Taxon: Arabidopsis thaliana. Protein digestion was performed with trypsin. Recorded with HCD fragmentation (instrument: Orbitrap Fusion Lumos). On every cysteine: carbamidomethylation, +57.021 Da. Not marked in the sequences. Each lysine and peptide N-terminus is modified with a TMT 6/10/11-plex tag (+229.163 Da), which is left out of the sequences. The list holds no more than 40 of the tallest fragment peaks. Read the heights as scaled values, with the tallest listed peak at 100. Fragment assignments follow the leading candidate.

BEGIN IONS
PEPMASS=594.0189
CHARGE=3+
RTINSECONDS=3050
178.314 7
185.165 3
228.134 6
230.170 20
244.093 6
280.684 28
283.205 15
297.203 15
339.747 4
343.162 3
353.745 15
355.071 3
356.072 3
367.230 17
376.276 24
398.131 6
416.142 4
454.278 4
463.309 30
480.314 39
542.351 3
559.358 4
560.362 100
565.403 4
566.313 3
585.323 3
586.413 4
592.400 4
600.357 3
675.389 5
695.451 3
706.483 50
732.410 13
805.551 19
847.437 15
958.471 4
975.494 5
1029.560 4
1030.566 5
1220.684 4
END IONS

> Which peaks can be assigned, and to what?
376.276 = y1; 463.309 = y2; 560.362 = y3; 280.684 = y3++; 675.389 = y4; 732.410 = y5; 847.437 = y6; 975.494 = y7; 367.230 = b1; 480.314 = b2; 297.203 = b3++; 706.483 = b4; 353.745 = b4++; 805.551 = b5; 1220.684 = b9; 542.351 = y3-H2O; 958.471 = y7-NH3; 585.323 = y9-H2O++; 565.403 = a3; 228.134 = VQ internal; 244.093 = QD internal; 343.162 = VQD internal; 416.142 = QDGD internal; 230.170 = cleaved tag

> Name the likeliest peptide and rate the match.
{"HLIIVQDGDPSK": 0.99}

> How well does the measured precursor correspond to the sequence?
From the calculated m/z, 594.0172, an error of +2.9 ppm follows.